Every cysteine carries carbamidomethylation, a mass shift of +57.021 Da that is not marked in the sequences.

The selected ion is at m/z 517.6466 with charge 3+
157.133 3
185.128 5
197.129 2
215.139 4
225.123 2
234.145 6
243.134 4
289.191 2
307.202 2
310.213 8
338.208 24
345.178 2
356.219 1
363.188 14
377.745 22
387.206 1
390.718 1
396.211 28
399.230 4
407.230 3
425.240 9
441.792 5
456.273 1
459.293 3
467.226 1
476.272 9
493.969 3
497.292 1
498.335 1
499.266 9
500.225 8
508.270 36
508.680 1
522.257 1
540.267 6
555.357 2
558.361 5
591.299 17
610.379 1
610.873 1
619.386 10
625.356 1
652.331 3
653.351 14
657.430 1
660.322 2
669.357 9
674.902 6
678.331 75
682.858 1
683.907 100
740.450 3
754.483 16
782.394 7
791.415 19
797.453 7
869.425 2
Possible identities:
#1 ALEQNLKPVVVVNK [0.99]
Modified residues: none | Precursor error: -0.8 ppm | Cleavages seen: 10 of 13 | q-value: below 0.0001 | Observed mass: 1549.918 Da | Stretches of unproven order: V11-K14
Fragment ions:
157.133	a2
185.128	b2
377.745	y7^2
390.718	b7-17^2
399.230	b7^2
441.792	y8^2
456.273	y12^3
459.293	y4
493.969	y13^3
497.292	b9^2
498.335	y9^2
555.357	y10^2
558.361	y5
610.873	y11-17^2
619.386	y11^2
652.331	b6-17
657.430	y6
669.357	b6
674.902	y12-18^2
683.907	y12^2
740.450	y13^2
754.483	y7
797.453	b7

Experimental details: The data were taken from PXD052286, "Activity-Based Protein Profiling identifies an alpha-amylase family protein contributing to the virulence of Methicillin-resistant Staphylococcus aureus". The biological material was derived from Staphylococcus aureus. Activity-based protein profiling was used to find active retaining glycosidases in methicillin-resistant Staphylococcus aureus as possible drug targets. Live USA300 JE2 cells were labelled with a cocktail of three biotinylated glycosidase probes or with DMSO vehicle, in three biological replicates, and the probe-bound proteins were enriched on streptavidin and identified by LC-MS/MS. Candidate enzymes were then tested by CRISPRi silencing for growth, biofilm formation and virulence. Recorded for this sample: strain: USA300 JE2; material: cells; medium: tryptic soy agar with 100 mM MgCl2; time: 24 h growth; extract: streptavidin enrichment of probe-labelled proteins. The proteins had been digested by trypsin. Recorded with CID fragmentation (instrument: LTQ Orbitrap).